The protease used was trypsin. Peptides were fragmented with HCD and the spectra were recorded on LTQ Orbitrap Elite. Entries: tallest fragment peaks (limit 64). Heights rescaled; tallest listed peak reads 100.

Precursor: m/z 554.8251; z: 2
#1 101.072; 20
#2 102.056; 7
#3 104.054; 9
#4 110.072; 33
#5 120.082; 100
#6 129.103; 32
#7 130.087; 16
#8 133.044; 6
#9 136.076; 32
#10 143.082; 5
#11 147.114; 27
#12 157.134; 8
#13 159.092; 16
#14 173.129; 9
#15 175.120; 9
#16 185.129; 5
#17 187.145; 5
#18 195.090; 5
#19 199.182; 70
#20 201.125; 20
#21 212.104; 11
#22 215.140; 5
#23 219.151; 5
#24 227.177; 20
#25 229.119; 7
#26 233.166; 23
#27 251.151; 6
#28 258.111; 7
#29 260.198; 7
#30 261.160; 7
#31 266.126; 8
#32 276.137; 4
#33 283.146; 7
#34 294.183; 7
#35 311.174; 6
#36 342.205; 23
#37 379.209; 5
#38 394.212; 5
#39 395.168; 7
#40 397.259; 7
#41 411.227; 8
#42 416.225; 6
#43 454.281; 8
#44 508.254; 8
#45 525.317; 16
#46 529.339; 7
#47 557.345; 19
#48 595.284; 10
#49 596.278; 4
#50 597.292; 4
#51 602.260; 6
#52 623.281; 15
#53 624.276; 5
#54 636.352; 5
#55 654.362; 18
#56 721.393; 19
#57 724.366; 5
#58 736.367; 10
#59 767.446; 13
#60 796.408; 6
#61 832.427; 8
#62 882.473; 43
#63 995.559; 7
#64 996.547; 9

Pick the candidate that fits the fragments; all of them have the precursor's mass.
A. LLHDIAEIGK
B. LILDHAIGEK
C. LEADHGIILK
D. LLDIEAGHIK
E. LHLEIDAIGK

D (LLDIEAGHIK).

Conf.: near certain
Interpreted peaks:
102.06,immonium E
110.07,immonium H
129.10,y1-H2O
130.09,y1-NH3
147.11,y1
199.18,a2
227.18,b2
258.11,int(EAG)
260.20,y2
266.13,int(AGH)
342.21,b3
379.21,int(AGHI)
395.17,int(EAGH)
397.26,y3
416.23,b8-H2O^2
454.28,y4
525.32,y5
636.35,y6-H2O
654.36,y6
767.45,y7
882.47,y8
995.56,y9